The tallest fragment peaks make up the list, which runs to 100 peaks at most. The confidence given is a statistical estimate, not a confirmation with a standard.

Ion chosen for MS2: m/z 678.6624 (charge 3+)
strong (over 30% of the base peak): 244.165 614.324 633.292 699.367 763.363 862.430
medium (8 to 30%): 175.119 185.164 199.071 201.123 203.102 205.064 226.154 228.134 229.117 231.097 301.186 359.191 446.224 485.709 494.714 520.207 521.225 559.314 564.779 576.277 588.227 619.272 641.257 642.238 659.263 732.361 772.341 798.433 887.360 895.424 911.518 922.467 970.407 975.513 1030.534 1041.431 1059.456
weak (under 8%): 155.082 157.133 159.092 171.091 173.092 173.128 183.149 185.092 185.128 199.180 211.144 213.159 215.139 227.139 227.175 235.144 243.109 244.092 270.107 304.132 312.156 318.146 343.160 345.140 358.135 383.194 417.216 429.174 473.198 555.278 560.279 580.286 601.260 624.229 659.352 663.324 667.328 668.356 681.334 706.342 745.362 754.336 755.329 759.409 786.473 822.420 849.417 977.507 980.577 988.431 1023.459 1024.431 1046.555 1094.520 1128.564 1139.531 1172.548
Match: TENQDAIDTAIVGM[+15.9949]LSDPK
P(correct): 99%
Competing matches: n/a
Elemental formula: C84H140N22O34S; Precursor error: +1.5 ppm; Cleavages seen: 15 of 18; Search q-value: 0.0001; Observed mass: 2032.965 Da; Residues whose order the peaks leave open: T1-E2, D8-T9, P18-K19
Labelled peaks: 155.082: internal TA-18, 157.133: internal AI-28, 173.092: internal TA, 173.128: internal LS-28, 185.128: internal AI, 185.164: internal IV-28, 201.123: internal LS, 203.102: a2, 205.064: internal GM[+15.9949], 213.159: internal IV, 226.154: y2-18, 227.139: y2-17, 229.117: internal ID, 231.097: b2, 243.109: internal NQ, 244.092: internal EN, 244.165: y2, 304.132: internal VGM[+15.9949], 318.146: internal GM[+15.9949]L, 345.140: b3, 358.135: internal NQD, 359.191: y3, 417.216: internal IVGM[+15.9949], 429.174: internal NQDA, 446.224: y4, 473.198: b4, 559.314: y5, 588.227: b5, 641.257: b6-18, 642.238: b6-17, 659.263: b6, 699.367: y7-64, 706.342: y6, 745.362: y7-18, 754.336: b7-18, 763.363: y7, 772.341: b7, 798.433: y8-64, 862.430: y8, 911.518: y9-64, 970.407: b9-18, 975.513: y9, 988.431: b9, 1046.555: y10, 1059.456: b10, 1172.548: b11

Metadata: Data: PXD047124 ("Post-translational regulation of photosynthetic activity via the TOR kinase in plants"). Species: Nicotiana benthamiana. Sample conditions: material: leaf; treatment: biotin labelling; extract: streptavidin enrichment of biotinylated proteins. The protease used was trypsin. Acquisition: HCD on Q Exactive.